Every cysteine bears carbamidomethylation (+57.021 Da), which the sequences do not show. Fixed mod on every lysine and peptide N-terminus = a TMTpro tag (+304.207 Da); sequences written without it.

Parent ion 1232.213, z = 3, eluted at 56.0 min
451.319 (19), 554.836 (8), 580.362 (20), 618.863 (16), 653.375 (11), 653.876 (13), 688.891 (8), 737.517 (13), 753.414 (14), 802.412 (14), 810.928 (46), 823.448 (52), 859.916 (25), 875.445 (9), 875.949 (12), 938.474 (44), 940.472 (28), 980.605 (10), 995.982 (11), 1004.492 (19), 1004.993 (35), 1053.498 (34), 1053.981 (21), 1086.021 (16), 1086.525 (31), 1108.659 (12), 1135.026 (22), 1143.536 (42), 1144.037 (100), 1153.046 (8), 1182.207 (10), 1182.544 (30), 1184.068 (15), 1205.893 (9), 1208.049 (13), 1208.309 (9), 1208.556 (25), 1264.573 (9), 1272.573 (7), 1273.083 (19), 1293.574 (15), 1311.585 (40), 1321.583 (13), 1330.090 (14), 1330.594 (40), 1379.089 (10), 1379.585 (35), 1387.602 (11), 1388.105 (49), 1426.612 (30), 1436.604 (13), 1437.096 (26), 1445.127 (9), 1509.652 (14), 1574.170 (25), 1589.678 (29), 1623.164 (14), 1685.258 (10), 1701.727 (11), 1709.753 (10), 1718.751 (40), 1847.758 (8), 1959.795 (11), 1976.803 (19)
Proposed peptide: KNEQQS[Phospho]AEDEEEYDEEDDNEEK
Probability: 0.99
Modifications: phosphorylation on S6
Elemental formula: C130[13C]21H232N31[15N]6O67P
Monoisotopic mass: 3693.6149 Da
Share of listed intensity explained: 74%
Backbone bonds with an ion: 16 of 21
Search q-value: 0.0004
Protein match: Translation initiation factor SUI1, putative (PF3D7_0813600, Q8IAX2)
Protein positions: 24-45
Explained peaks: y1 at 451.319 | b4(2+) at 554.836 | y2 at 580.362 | b5(2+) at 618.863 | b6-H3PO4(2+) at 653.375 | b6-H3PO4(2+) isotope at 653.876 | b7-H3PO4(2+) at 688.891 | b1 at 737.517 | b8-H3PO4(2+) at 753.414 | b8(2+) at 802.412 | b9-H3PO4(2+) at 810.928 | y4 at 823.448 | b9(2+) at 859.916 | b10-H3PO4(2+) at 875.445 | b10-H3PO4(2+) isotope at 875.949 | y5 at 938.474 | b3 at 980.605 | b12-H3PO4(2+) at 1004.492 | b12-H3PO4(2+) isotope at 1004.993 | y6 at 1053.498 | b13-H3PO4(2+) at 1086.021 | b13-H3PO4(2+) isotope at 1086.525 | b4 at 1108.659 | b14-H3PO4(2+) at 1143.536 | b14-H3PO4(2+) isotope at 1144.037 | y7 at 1182.544 | b15-H3PO4(2+) at 1208.049 | b15-H3PO4(2+) isotope at 1208.556 | b16-H3PO4(2+) at 1272.573 | b16-H3PO4(2+) isotope at 1273.083 | y8-H2O at 1293.574 | y8 at 1311.585 | b16(2+) at 1321.583 | b17-H3PO4(2+) at 1330.090 | b17-H3PO4(2+) isotope at 1330.594 | b17(2+) at 1379.089 | b18-H3PO4(2+) at 1387.602 | y9 at 1426.612 | b18(2+) at 1436.604 | b18(2+) isotope at 1437.096 | y10 at 1589.678 | y12 at 1847.758 | y13-NH3 at 1959.795 | y13 at 1976.803

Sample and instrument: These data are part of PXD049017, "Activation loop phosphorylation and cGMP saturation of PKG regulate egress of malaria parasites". Sample source (organism): Plasmodium falciparum 3D7. The digesting enzyme was trypsin. Instrument and fragmentation method: Orbitrap Eclipse, CID.